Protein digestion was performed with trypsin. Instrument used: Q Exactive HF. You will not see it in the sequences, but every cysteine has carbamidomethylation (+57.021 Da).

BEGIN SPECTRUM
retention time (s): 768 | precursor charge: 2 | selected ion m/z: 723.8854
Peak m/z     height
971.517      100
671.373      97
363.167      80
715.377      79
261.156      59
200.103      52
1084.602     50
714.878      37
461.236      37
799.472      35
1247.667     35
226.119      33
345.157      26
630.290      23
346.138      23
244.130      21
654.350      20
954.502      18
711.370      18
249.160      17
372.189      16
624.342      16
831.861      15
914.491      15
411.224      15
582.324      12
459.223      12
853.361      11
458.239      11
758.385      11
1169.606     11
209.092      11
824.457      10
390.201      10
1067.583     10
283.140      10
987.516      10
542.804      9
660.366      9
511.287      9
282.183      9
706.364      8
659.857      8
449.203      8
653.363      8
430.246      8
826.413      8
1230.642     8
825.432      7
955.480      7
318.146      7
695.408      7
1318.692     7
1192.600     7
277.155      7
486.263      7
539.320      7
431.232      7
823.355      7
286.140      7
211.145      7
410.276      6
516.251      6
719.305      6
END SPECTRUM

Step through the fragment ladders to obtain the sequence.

Converting the precursor at m/z 723.8854 (2+) to neutral mass gives 1445.756 Da.

y-ion series, C-terminus onward, starting at 19.018 (water plus a proton):
y2 261.156: +242.138 = maybe E + L/I, or K + N; order not shown
y3 390.201: +129.045 = E
y4 461.236: +71.035 = A
y6 671.373: +210.137 = maybe L/I + P; order not shown
y7 799.472: +128.099 = K
y8 914.491: +115.019 = D
y9 971.517: +57.026 = G
y10 1084.602: +113.085 = L/I
y11 1247.667: +163.065 = Y
y12 1318.692: +71.025 = A
Last y ion to whole peptide (MH+): 128.07 = Q

b series, N-terminal end first, starting from the mass of a proton (1.007):
b2 200.103: +199.096 = maybe A + Q; order not shown
b3 363.167: +163.064 = Y

Combined: QAYLGDK<gap 210.137>AE<gap 242.138>. These steps give only the mass of each gap. Each L may be isoleucine.

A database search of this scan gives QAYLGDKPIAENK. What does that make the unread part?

210.137 Da is PI, whose residues add up to 210.137.
242.138 Da is NK, whose residues add up to 242.138.
Total: 1445.751 Da calculated, 1445.756 Da from the precursor.

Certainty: firm, 99%
Identified fragments:
971.52	y9
671.37	y6
363.17	b3
715.38	p-17^2+
261.16	y2
200.10	b2
1084.60	y10
714.88	p-18^2+
461.24	y4
799.47	y7
1247.67	y11
345.16	b3-18
630.29	b6-18
346.14	b3-17
244.13	y2-17
654.35	y6-17
249.16	int. YL-28
372.19	y3-18
624.34	y11^2+
914.49	y8
411.22	int. PIAE
459.22	b4-17
458.24	b4-18
758.39	b7-18
390.20	y3
1067.58	y10-17
542.80	y10^2+
282.18	int. PIA
659.86	y12^2+
449.20	int. YLGD
653.36	y6-18
1230.64	y11-17
1318.69	y12
277.16	int. YL
486.26	y9^2+
286.14	int. LGD
211.15	int. PI
410.28	int. KPIA
516.25	b5-17